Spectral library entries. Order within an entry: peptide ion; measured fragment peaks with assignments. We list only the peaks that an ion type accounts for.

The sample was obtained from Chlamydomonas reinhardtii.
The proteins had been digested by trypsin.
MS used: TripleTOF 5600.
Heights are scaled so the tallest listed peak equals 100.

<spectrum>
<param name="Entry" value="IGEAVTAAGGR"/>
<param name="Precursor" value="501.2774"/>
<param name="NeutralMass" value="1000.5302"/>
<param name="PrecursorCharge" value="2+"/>
<masses>171.118 289.166 300.161 343.175 343.200 360.206 371.197 416.225 431.234 470.263 492.280 532.289 571.304 614.356 631.358 642.360 684.371 695.369 702.379 713.379 813.421 831.442 870.455 888.459</masses>
<heights>9.6 12.0 19.1 5.6 5.6 28.7 25.5 4.2 16.9 10.4 4.2 100.0 4.0 3.2 50.2 4.2 4.0 2.6 13.5 2.6 3.0 25.5 4.0 71.8</heights>
<assignment>"b2" "y3" "b3" "y4-NH3" "a4" "y4" "b4" "y9²⁺" "y5" "b5" "parent-H2O²⁺" "y6" "b6" "a7" "y7" "b7" "y8-H2O" "b8-H2O" "y8" "b8" "y9-H2O" "y9" "y10-H2O" "y10"</assignment>
</spectrum>
Match probability: 99%

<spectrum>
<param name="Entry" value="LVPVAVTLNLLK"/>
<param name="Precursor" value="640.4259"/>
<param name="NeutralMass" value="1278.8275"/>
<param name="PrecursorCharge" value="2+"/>
<masses>129.105 147.116 169.136 185.168 197.132 213.164 254.150 260.198 272.162 341.220 367.238 373.284 385.248 468.285 470.305 480.330 487.326 534.352 581.374 600.416 701.465 800.530 853.558 871.571 970.619 1067.689</masses>
<heights>2.2 2.3 22.1 12.4 18.5 4.4 1.8 4.5 3.1 3.1 13.0 3.9 2.3 3.9 2.3 1.9 7.0 70.6 3.0 7.1 26.2 30.6 3.3 100.0 11.0 44.5</heights>
<assignment>"y1-H2O" "y1" "VP-CO internal" "a2" "VP internal" "b2" "AVT-H2O internal" "y2" "AVT internal" "LNL internal" "VPVA internal" "y3" "AVTL internal" "PVAVT internal" "y4-NH3" "b5" "y4" "y10²⁺" "PVAVTL internal" "y5" "y6" "y7" "y8-H2O" "y8" "y9" "y10"</assignment>
</spectrum>
Match probability: 99%

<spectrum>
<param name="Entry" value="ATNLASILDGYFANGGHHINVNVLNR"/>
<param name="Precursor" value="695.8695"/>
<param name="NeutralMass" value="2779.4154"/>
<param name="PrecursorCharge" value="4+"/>
<masses>136.079 145.100 216.102 269.130 272.164 287.142 400.227 501.314 608.351 615.363 665.370 714.444 722.396 757.914 794.412 811.452 828.474 831.458 912.979 938.507 941.487 941.542 989.998 999.002 1055.536 1078.629 1215.685 1329.740 1514.809 1661.867 2092.075 2110.111</masses>
<heights>32.7 12.3 10.6 36.2 12.3 23.1 18.8 13.1 12.6 22.0 12.3 15.0 40.6 37.2 15.7 15.9 48.7 31.2 14.1 11.5 32.8 35.4 11.7 100.0 37.2 40.7 11.5 12.3 14.1 43.3 27.3 55.9</heights>
<assignment>"Y immonium" "a2" "TN internal" "b3-H2O" "LAS internal" "b3" "b4" "y4" "y10²⁺" "y5" "y12²⁺" "y6" "y13²⁺" "y14²⁺" "y22³⁺" "y7-NH3" "y7" "y15²⁺" "y16²⁺" "b10-H2O" "y17²⁺" "y8" "y18-H2O²⁺" "y18²⁺" "y19²⁺" "y9" "y10" "y12" "y14" "y15" "y19-H2O" "y19"</assignment>
</spectrum>
Match probability: 99%